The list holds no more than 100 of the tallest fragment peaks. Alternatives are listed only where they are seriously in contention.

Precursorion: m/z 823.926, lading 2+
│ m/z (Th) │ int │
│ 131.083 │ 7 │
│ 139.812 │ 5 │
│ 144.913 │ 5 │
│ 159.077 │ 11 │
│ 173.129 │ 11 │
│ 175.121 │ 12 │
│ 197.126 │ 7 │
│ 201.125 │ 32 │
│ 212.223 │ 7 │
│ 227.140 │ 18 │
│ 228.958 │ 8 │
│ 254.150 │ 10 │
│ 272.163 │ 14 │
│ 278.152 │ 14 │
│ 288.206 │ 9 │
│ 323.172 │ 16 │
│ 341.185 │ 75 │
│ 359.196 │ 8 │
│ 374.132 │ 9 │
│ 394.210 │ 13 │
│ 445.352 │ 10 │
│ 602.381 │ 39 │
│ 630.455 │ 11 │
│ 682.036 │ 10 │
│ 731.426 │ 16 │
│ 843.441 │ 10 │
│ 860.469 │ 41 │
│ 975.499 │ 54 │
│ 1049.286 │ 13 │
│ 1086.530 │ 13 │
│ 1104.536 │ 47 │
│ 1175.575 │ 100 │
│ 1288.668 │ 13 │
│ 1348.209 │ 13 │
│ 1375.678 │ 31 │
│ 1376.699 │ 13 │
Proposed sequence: SAISLAEDEEWKRI
Estimated confidence: 50%
Could also be: SAISIAEDEEWKRL [50%]
Observed mass: 1645.837 Da
Annotated peaks under the best match: a(2) 131.083 | b(2) 159.077 | int IS-CO 173.129 | int IS 201.125 | b(3)-H2O 254.150 | b(3) 272.163 | y(2) 288.206 | b(4)-H2O 341.185 | b(4) 359.196 | y(4) 602.381 | y(5) 731.426 | y(6)-NH3 843.441 | y(6) 860.469 | y(7) 975.499 | y(8)-H2O 1086.530 | y(8) 1104.536 | y(9) 1175.575 | y(10) 1288.668 | y(11) 1375.678

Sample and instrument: The biological material was derived from Homo sapiens. Method used for fragmentation: HCD.